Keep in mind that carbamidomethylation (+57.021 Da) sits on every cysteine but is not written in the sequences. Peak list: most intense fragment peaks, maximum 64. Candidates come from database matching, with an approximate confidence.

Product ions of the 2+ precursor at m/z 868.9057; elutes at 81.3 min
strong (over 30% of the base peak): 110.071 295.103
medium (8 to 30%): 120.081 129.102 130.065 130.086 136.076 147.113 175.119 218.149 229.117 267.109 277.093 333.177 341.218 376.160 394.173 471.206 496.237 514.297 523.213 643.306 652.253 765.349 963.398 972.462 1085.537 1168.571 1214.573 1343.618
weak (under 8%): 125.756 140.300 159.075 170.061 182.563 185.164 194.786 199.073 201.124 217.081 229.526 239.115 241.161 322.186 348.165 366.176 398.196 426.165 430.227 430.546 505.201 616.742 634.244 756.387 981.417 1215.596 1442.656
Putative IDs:
1. (fo)-EHVEEISELFYDAK (prob. 0.90)
PTMs: formylation on the N-terminus; Calculated monoisotopic mass: 1735.7941 Da; Cleavages seen: 11 of 13; Species: Homo sapiens
What each peak is: 110.071 imm H; 120.081 imm F; 129.102 y1-H2O; 130.086 y1-NH3; 136.076 imm Y; 147.113 y1; 201.124 y2-NH3; 217.081 internal SE; 218.149 y2; 229.117 internal VE; 267.109 a2; 277.093 b2-H2O; 295.103 b2; 333.177 y3; 366.176 a3; 376.160 b3-H2O; 394.173 b3; 426.165 internal FYD; 496.237 y4; 505.201 b4-H2O; 523.213 b4; 634.244 b5-H2O; 643.306 y5; 652.253 b5; 756.387 y6; 765.349 b6; 963.398 b8-H2O; 972.462 y8; 981.417 b8; 1085.537 y9; 1214.573 y10; 1343.618 y11

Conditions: Sample from Homo sapiens. Androgen-sensitive VCaP prostate cancer cells were stimulated with the synthetic androgen R1881 and treated with the AR antagonist darolutamide, and profiled by label-free proteomics at two time points. The study compares protein responses with transcript responses to androgen stimulation and AR inhibition. VCaP cells lysed in 5% SDS, trypsin digestion (S-trap), high-pH reverse phase fractionation into 6 fractions, 2 h nanoLC-MS/MS on Q Exactive Plus, label-free quantification with MaxQuant. Recorded for this sample: strain: VCaP; material: prostate cancer cell line. Digestion: trypsin. These are HCD spectra acquired on Q Exactive Plus.